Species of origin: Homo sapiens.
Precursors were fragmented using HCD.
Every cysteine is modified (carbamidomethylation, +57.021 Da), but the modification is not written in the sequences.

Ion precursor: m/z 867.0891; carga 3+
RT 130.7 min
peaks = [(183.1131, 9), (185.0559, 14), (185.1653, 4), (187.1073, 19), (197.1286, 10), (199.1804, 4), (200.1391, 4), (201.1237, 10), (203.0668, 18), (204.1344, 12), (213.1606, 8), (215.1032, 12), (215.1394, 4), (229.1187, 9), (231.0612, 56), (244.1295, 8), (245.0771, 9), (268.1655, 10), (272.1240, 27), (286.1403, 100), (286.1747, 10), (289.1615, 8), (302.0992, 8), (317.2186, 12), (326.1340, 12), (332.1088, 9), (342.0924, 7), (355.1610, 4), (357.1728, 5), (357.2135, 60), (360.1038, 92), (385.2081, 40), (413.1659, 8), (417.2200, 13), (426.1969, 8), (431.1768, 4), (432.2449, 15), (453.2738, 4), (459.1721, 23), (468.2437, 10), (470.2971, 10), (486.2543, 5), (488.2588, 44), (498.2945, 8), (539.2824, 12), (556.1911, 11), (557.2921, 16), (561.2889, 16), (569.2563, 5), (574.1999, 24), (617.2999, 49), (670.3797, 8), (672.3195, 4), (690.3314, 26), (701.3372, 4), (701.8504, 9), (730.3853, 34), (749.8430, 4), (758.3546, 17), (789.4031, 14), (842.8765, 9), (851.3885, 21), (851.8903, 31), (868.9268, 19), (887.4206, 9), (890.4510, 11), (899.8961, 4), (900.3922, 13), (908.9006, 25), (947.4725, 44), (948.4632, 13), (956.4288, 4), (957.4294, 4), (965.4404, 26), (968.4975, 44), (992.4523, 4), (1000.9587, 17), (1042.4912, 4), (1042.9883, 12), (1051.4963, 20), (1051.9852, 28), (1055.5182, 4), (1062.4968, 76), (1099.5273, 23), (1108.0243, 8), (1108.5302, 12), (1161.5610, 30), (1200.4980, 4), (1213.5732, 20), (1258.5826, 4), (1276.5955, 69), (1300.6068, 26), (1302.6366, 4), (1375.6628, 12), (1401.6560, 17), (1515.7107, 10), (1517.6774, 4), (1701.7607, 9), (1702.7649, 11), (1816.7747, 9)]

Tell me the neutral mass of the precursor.
By the relation M = (m/z − 1.00728) × 3, M is 2598.245 Da.

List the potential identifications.
IGDVITAIDGENTSNMTHLEAQNR
Posterior probability: 0.99

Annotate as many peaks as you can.
ion	m/z
int(ITA-H2O)	268.1655
int(GDV)	272.1240
b3	286.1403
int(ITA)	286.1747
y2	289.1615
int(DGE)	302.0992
a4	357.2135
b4	385.2081
y3	417.2200
a5	470.2971
y4	488.2588
b5	498.2945
y5	617.2999
b7	670.3797
y12²⁺	701.3372
y6	730.3853
y13-NH3²⁺	749.8430
y13²⁺	758.3546
y15-NH3²⁺	842.8765
y15²⁺	851.3885
y15²⁺+i	851.8903
y16-H2O²⁺	899.8961
y16-NH3²⁺	900.3922
y16²⁺	908.9006
y17-H2O²⁺	956.4288
y17²⁺	965.4404
y8	968.4975
y18-NH3²⁺	992.4523
y18²⁺	1000.9587
y19-H2O²⁺	1042.4912
y19²⁺	1051.4963
y9	1099.5273
y20²⁺	1108.0243
y20²⁺+i	1108.5302
y10	1213.5732
y11	1300.6068
y12	1401.6560
y13	1515.7107
y15	1701.7607
y15+i	1702.7649
y16	1816.7747